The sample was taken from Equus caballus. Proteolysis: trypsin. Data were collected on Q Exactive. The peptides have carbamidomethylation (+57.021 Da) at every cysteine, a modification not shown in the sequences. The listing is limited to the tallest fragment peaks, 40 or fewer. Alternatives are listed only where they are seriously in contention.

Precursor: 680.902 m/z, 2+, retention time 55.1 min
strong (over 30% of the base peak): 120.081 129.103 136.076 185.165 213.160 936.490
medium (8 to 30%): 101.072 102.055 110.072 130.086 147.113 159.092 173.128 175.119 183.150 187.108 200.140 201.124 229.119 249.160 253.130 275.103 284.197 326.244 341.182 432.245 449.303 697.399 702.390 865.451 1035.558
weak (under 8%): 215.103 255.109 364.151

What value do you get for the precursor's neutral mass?
It comes to 1359.789 Da, via (m/z − 1.00728) × 2.

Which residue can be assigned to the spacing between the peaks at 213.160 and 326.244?
Gap: 113.084 | Match: leucine or isoleucine (L/I) | Residue mass: 113.084

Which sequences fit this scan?
IVLVAYGALGTQR (near certain)

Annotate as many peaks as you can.
136.076 -> imm. Y, 213.160 -> b2, 185.165 -> a2, 936.490 -> y9, 702.390 -> y7, 175.119 -> y1, 326.244 -> b3, 865.451 -> y8, 1035.558 -> y10, 101.072 -> imm. Q, 284.197 -> int LVA